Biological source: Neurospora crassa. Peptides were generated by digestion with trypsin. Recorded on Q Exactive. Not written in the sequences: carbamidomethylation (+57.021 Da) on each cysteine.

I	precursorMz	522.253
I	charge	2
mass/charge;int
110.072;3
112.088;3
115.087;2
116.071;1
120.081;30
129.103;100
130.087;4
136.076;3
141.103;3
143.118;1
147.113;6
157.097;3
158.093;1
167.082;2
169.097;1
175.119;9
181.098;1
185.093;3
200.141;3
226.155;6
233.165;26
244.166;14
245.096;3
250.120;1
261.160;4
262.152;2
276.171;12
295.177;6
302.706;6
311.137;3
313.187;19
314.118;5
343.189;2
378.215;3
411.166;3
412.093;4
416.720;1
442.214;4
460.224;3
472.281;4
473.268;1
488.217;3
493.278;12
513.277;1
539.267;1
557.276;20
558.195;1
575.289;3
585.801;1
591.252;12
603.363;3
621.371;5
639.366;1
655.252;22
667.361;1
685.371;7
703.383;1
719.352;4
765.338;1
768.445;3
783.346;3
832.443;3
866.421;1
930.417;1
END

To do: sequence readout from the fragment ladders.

A neutral mass of 1042.491 Da follows from the precursor at m/z 522.253 with charge 2+.

From a start of water plus a proton (19.018), the y ions read from the C-terminal end:
y1 147.113: +128.095 = K
y2 244.166: +97.053 = P
y3 411.166: +167.000 = S(+79.97)
y4 558.195: +147.029 = M(+15.99)
y5 655.252: +97.057 = P
y6 783.346: +128.094 = K
y7 930.417: +147.071 = F
Whole peptide (MH+) minus the last y ion: 113.08 = L/I

The matched sequence, IFKPM[Oxidation]S[Phospho]PK, has a theoretical mass of 1042.492 Da. The mass differences alone cannot distinguish L from I.

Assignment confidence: very high, 99%
Peak assignments: 120.081 [Imm-F], 129.103 [y1-H2O], 130.087 [y1-NH3], 147.113 [y1], 226.155 [y2-H2O], 233.165 [a2], 244.166 [y2], 245.096 [internal PM[Oxidation]], 261.160 [b2], 276.171 [internal FK], 313.187 [y3-H3PO4], 343.189 [y6-H3PO4 2+], 411.166 [y3], 412.093 [internal PM[Oxidation]S[Phospho]], 416.720 [y7-H3PO4 2+], 460.224 [y4-H3PO4], 473.268 [parent-H3PO4 2+], 557.276 [y5-H3PO4], 558.195 [y4], 591.252 [y5-CH4SO], 655.252 [y5], 685.371 [y6-H3PO4], 719.352 [y6-CH4SO], 765.338 [y6-H2O], 783.346 [y6], 832.443 [y7-H3PO4], 866.421 [y7-CH4SO], 930.417 [y7]